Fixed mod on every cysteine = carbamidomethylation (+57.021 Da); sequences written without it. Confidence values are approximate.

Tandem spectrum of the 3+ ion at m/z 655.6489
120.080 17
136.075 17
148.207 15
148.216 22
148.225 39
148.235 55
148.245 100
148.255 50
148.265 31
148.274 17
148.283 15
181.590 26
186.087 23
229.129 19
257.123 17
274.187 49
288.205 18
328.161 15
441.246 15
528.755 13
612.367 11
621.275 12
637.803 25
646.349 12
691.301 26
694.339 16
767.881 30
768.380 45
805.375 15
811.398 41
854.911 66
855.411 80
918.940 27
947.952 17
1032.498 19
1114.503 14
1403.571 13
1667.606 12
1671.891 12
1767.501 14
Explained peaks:
F immonium 120.080
b3 186.087
a4 229.129
b4 257.123
y2 274.187
y11++ 637.803
y12++ 694.339
y13++ 767.881
y13++ isotope 768.380
y14++ 811.398
y15++ 854.911
y15++ isotope 855.411
y17++ 918.940
Leading candidate: AGGASSFLADRLEEDGDVR
Conf.: highly likely, 90%
Modifications: none; Calculated monoisotopic mass: 1963.9235 Da; Precursor mass error: +0.7 ppm; Matched intensity: 42%; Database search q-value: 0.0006; Neutral mass: 1963.925 Da; Residues whose order the peaks leave open: A1-G2, A9-D17, V18-R19

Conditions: Peptides were produced with trypsin as the protease. Instrument | Orbitrap Eclipse.